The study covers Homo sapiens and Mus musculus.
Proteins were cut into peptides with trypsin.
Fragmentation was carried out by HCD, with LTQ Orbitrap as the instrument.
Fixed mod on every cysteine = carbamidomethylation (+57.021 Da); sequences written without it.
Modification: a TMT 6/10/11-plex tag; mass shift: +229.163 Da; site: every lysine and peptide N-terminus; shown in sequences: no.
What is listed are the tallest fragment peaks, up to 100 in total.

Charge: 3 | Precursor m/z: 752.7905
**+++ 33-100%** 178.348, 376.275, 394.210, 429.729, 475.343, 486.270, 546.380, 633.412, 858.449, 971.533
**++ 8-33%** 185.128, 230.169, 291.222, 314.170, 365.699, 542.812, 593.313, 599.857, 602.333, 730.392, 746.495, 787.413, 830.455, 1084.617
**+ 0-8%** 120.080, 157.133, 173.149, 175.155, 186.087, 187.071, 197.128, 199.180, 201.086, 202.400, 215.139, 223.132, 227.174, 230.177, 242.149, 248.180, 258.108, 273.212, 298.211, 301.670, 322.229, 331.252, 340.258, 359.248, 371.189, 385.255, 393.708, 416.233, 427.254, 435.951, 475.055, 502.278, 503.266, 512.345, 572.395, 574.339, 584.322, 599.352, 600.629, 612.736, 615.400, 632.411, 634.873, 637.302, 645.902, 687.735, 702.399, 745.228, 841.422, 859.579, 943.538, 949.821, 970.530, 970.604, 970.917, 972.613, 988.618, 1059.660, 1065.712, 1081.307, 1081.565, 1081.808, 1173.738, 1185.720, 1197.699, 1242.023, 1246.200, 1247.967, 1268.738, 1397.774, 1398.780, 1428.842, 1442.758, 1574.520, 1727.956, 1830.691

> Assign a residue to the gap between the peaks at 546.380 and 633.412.
Difference 87.032, in line with serine (S) (residue mass 87.032).

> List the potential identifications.
GESVQGALILAELLSAVK - 0.99

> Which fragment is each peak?
int. AL-CO (157.133), int. AL (185.128), int. QG (186.087), int. LI-CO (199.180), int. AE (201.086), int. LI (227.174), whole tag (230.169), int. GAL (242.149), int. ALI (298.211), int. LAE (314.170), int. LIL (340.258), y1-NH3 (359.248), y1 (376.275), b2 (416.233), int. ILAE (427.254), y2 (475.343), b3 (503.266), y3 (546.380), a4 (574.339), b4-H2O (584.322), b4 (602.333), y4-H2O (615.400), y4 (633.412), a5 (702.399), b5 (730.392), y5 (746.495), b6 (787.413), a7 (830.455), b7-NH3 (841.422), b7 (858.449), y6 (859.579), a8 (943.538), y7-H2O (970.604), b8 (971.533), y7 (988.618), y8 (1059.660), b9 (1084.617), b10 (1197.699), b11 (1268.738), b12 (1397.774), b12 isotope (1398.780)

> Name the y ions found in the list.
y1, y2, y3, y4, y5, y6, y7 and y8.

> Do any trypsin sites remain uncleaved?
Missed sites: 0.

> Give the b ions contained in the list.
b2, b3, b4, b5, b6, b7, b8, b9, b10, b11 and b12.